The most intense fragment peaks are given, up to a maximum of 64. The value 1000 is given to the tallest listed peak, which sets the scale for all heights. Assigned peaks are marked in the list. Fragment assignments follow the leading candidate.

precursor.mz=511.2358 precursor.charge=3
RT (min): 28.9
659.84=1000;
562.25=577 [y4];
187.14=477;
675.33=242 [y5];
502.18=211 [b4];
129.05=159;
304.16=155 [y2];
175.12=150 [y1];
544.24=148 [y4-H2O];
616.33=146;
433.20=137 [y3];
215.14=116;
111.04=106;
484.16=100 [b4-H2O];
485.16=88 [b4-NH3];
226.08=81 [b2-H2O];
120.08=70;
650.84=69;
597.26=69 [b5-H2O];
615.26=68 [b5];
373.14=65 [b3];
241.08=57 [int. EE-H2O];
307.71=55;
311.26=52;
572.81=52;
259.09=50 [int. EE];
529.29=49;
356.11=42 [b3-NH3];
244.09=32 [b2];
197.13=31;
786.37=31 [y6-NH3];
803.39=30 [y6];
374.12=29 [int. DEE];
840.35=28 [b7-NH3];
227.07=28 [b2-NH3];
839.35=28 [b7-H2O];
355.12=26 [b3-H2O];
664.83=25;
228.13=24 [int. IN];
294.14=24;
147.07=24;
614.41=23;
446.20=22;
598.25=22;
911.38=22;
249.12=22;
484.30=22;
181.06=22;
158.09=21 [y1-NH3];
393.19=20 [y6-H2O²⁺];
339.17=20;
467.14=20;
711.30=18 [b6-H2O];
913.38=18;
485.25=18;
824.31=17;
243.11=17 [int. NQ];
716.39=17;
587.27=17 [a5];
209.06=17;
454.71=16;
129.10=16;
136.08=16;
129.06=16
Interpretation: QDEEINQIEEER
Confidence: 99%
Lower-ranked matches: nothing close
Explained intensity: 48%
Backbone bonds with an ion: 10 of 11
Observed mass: 1530.686 Da

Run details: The sample was taken from Homo sapiens. The digestion used trypsin. Precursor fragmentation: HCD.